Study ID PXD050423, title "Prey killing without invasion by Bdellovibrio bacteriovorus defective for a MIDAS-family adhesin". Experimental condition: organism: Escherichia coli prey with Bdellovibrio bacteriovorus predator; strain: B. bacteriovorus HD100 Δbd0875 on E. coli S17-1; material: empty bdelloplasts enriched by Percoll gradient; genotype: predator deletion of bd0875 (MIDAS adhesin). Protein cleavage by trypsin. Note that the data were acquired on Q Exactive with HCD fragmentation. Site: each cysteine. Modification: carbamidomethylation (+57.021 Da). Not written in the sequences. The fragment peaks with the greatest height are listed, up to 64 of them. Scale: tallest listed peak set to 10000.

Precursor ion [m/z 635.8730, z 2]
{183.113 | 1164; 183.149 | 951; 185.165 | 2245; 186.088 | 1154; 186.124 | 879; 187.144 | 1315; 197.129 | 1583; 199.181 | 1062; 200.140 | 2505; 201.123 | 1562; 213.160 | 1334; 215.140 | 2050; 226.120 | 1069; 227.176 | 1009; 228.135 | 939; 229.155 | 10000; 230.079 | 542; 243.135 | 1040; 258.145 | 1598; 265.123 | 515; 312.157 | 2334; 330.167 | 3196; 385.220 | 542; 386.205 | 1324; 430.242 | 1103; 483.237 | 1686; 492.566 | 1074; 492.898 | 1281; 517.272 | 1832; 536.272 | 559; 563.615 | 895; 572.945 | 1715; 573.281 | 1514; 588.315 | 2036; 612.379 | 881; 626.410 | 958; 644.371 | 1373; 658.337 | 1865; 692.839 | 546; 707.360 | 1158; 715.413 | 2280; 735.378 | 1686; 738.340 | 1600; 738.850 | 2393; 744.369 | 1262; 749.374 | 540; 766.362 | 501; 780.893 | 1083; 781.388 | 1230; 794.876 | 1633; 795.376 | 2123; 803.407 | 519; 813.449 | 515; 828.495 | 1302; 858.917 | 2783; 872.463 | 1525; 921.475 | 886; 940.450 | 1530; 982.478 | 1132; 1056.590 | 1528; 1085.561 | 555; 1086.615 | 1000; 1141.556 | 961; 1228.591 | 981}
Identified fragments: 644.37 (y6), 715.41 (y7 +A), 828.50 (y8 +L), 215.14 (b2 +LT), 330.17 (b3 +D), 258.15 (y2-NH3), 385.22 (y3-H2O), 386.21 (y3-NH3), 197.13 (b2-H2O), 312.16 (b3-H2O), 187.14 (a2)
Top hit: LTDILAAGLQQK
Est. probability: 0.90
Modifications: none
Theoretical neutral mass: 1269.7293 Da
Error: +1.7 ppm
Share of listed intensity explained: 20%
Cleavages seen: 5 of 11
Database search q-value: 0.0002